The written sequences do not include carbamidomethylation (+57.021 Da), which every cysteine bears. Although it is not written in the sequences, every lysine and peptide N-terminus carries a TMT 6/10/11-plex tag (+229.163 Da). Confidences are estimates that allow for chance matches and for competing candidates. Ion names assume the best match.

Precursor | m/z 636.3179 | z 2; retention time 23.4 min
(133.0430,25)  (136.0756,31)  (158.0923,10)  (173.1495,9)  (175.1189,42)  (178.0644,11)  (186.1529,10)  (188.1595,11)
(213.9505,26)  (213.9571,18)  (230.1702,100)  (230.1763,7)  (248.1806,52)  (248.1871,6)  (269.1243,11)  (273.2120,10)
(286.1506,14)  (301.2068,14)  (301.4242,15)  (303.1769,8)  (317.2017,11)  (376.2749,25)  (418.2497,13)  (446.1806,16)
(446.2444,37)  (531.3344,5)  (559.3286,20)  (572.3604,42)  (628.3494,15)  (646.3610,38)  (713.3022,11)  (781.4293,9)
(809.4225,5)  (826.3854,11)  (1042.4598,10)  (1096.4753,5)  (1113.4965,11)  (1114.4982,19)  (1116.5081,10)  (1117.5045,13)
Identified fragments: {"y1 +R": 175.1189, "y2 +Q": 303.1769, "y5 +SYC": 713.3022, "y6 +I": 826.3854, "b1 +S": 317.2017, "b2 +E": 446.2444, "b3 +I": 559.3286, "b4 +S": 646.3610, "b5 +Y": 809.4225, "y1-17": 158.0923, "y2-17": 286.1506, "y3-17": 446.1806, "b4-18": 628.3494, "a2": 418.2497, "a3": 531.3344, "a5": 781.4293, "immonium C(cam)": 133.0430, "immonium Y": 136.0756, "whole tag": 230.1702}
Possible sequences:
#1 SEISYCQR (secure, 99%)
PTMs: only the fixed ones | Explained intensity: 56% | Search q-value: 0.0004 | Protein match: ATP-dependent RNA helicase DHX29 (Dhx29, Q6PGC1) | Taxon: Mus musculus

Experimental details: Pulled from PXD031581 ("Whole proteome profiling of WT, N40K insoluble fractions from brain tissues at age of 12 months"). The sample originates from Mus musculus. The sample: run type: fraction series; material: hippocampus; time: 12 months of age; extract: RIPA-insoluble fraction (8 M urea, 2% SDS); tmt mix: wild type and N40K transgenic; fraction: 29. Protease for the digest: trypsin. Spectra were acquired by HCD fragmentation; the instrument was Q Exactive HF.